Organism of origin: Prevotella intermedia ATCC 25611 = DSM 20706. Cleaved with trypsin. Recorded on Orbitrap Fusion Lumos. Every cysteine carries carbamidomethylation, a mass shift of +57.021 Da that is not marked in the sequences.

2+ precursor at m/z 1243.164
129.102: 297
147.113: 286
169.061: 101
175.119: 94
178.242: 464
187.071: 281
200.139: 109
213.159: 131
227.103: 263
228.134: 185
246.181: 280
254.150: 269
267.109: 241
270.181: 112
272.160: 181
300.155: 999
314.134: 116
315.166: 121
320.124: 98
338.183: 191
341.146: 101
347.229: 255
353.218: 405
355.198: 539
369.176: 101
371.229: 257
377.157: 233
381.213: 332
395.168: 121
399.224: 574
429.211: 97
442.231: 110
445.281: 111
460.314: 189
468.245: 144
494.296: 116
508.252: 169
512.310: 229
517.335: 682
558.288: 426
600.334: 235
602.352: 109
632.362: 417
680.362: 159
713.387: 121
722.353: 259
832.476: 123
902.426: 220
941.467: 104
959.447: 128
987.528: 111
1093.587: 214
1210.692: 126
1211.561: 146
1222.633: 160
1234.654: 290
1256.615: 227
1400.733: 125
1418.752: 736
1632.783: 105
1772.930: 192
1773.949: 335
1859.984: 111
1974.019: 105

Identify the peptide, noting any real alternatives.
EGIVINSPEKPVEGGFSLN[Deamidated]GLTVK [99%]

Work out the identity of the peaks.
129.102 (y1-H2O); 147.113 (y1); 169.061 (b2-H2O); 187.071 (b2); 200.139 (internal IN-CO); 213.159 (internal IV); 227.103 (internal PE); 228.134 (internal IN); 246.181 (y2); 270.181 (internal GIV); 272.160 (a3); 300.155 (b3); 314.134 (internal SPE); 315.166 (internal INS); 347.229 (y3); 355.198 (internal PEK); 371.229 (a4); 381.213 (b4-H2O); 399.224 (b4); 442.231 (internal SPEK); 460.314 (y4); 494.296 (b5-H2O); 512.310 (b5); 517.335 (y5); 632.362 (y6); 680.362 (internal PEKPVE); 713.387 (b7); 832.476 (y8); 1093.587 (y11); 1222.633 (y12); 1234.654 (prec-NH3^2+); 1400.733 (y14-H2O); 1418.752 (y14); 1772.930 (y17); 1859.984 (y18); 1974.019 (y19)